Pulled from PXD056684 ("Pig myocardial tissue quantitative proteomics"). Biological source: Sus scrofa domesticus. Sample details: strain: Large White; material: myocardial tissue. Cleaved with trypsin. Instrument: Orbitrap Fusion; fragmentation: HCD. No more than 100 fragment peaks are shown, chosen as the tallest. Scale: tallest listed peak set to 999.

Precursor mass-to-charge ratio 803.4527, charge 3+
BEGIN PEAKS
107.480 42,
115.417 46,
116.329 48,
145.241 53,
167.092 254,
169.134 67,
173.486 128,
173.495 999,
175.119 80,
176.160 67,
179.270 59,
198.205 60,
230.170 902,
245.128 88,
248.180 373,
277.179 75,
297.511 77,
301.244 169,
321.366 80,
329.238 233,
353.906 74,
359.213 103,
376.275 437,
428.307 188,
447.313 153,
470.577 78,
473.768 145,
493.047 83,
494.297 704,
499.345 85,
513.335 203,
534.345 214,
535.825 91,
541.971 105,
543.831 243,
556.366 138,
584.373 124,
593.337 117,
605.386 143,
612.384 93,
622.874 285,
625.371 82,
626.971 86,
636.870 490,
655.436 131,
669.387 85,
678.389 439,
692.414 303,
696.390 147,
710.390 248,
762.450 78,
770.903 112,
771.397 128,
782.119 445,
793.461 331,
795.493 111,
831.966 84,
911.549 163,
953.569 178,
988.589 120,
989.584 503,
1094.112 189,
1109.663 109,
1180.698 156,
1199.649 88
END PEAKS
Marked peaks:
whole tag 230.170
b(1) 359.213
y(1) 376.275
y(2) 447.313
b(5)++ 494.297
y(3) 534.345
b(6)++ 543.831
y(4) 605.386
b(7)++ 636.870
y(5) 692.414
b(8)++ 710.390
parent-CH4SO+++ 782.119
y(6) 793.461
y(8) 989.584
Leading candidate: [+229.1629]-EVGK[+229.1629]DVWM[+15.9949]PVTSASAK[+229.1629] 0.99
Modifications: a TMT 6/10/11-plex tag on the N-terminus, a TMT 6/10/11-plex tag on K4, oxidation on M8 and a TMT 6/10/11-plex tag on K16
Share of listed intensity explained: 42%
Cleavages seen: 11 of 15
Observed mass: 2407.336 Da